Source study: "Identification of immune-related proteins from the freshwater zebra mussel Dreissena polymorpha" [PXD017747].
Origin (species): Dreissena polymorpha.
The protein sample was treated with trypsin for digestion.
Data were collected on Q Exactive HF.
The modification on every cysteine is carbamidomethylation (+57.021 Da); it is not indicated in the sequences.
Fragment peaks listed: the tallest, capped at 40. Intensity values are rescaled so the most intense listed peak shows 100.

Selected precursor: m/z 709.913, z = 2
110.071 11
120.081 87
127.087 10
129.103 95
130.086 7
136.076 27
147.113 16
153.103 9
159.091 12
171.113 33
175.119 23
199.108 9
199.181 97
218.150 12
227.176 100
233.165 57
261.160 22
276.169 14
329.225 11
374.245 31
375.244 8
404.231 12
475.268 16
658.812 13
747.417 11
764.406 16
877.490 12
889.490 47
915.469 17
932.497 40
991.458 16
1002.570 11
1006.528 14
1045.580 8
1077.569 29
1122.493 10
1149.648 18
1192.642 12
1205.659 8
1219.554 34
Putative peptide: IIFIGQTK[+43.0058]AWAK
Estimated confidence: very likely, 90%
Calculated monoisotopic mass: 1417.8082 Da
Intensity explained: 66%
Bond coverage: 8 of 11
Interpreted peaks:
147.113 y(1) +K
218.150 y(2) +A
404.231 y(3) +W
475.268 y(4) +A
747.417 y(6) +TK[+43.0058]
932.497 y(8) +GQ
1045.580 y(9) +I
1192.642 y(10) +F
227.176 b(2) +II
374.245 b(3) +F
129.103 y(1)-H2O
130.086 y(1)-NH3
915.469 y(8)-NH3
199.181 a(2)
171.113 int(IG)
233.165 int(IF-CO)
261.160 int(IF)
120.081 immonium F
159.091 immonium W